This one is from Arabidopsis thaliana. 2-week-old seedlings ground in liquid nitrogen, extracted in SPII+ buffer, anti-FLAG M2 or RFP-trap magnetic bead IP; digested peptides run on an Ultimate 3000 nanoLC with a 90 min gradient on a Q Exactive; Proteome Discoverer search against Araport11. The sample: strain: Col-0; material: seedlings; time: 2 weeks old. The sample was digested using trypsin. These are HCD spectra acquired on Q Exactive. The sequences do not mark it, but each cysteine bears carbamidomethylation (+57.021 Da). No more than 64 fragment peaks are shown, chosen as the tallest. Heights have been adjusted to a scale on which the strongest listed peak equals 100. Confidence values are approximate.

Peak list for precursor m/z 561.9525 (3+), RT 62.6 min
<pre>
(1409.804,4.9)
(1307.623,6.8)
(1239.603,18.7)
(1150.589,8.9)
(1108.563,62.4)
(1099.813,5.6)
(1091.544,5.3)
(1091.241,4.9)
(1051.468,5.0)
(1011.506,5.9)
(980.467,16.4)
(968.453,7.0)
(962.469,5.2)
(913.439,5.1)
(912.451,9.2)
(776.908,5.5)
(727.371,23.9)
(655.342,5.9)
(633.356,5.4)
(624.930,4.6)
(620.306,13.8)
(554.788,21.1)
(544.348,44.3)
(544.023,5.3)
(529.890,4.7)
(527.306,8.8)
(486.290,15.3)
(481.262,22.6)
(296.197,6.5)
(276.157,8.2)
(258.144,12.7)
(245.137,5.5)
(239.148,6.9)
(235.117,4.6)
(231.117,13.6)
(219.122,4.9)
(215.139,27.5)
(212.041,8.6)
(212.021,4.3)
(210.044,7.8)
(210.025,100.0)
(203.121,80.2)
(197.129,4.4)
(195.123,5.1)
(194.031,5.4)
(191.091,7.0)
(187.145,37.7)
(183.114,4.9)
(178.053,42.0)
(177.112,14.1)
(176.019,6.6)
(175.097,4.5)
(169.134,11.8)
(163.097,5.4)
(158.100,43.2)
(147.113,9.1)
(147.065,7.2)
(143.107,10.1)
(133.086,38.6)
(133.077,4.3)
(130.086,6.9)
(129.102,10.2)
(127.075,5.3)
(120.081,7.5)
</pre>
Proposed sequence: MVTLMPVQEFPIEK, carrying a sodium ion in place of a proton (+21.982 Da) at an undetermined site
Assignment confidence: 0.90
Other candidates: -
From protein: Coilin (COIL, Q8RWK8)
Position in protein: 458-471
Taxon: Arabidopsis thaliana
Observed mass: 1682.836 Da
Interpreted peaks: imm(F) 120.081; y(1)-H2O 129.102; y(1)-NH3 130.086; y(1) 147.113; y(3)++ 195.123; a(2) 203.121; b(2) 231.117; y(2)-H2O 258.144; y(2) 276.157; y(4) 486.290; y(9)++ 554.788; y(10)++ 620.306; y(5) 633.356; y(12)++ 727.371; y(13)++ 776.908; y(7) 912.451; y(8) 1011.506; y(9)-NH3 1091.544; y(9) 1108.563; y(10) 1239.603